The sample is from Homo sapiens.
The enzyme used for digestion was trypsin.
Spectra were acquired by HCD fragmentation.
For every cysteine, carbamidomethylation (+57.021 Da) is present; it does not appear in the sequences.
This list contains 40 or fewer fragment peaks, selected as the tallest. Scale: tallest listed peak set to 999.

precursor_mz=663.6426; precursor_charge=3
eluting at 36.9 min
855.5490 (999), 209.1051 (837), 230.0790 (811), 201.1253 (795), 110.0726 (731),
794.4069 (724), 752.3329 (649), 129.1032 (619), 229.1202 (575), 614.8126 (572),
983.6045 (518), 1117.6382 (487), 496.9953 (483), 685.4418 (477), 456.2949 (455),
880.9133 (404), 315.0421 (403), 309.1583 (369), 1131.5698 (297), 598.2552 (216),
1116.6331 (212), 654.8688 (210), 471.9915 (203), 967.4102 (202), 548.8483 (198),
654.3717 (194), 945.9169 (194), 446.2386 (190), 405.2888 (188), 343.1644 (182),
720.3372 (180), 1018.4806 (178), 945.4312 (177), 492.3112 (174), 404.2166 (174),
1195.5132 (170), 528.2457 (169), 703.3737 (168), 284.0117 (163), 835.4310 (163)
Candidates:
  VEEKPPNPMEGM[Oxidation]TEEQK | probable
Chemical formula: C82H133N21O32S2
Monoisotopic mass: 1987.8867 Da
Matched intensity: 36%
Bonds covered: 7 of 16
Organism: Homo sapiens
Precursor neutral mass: 1987.906 Da
Order not fixed by the main ion series: E3-K4, P5-N7, E10-E14, E15-K17
Fragment assignments:
404.2166 → y3
967.4102 → y8
1195.5132 → y10
598.2552 → y10++
752.3329 → y13++
880.9133 → y15++
945.4312 → y16++
229.1202 → b2
794.4069 → b7
446.2386 → b8++
129.1032 → y1-H2O
720.3372 → y13-CH4SO++
201.1253 → a2
309.1583 → internal-PPN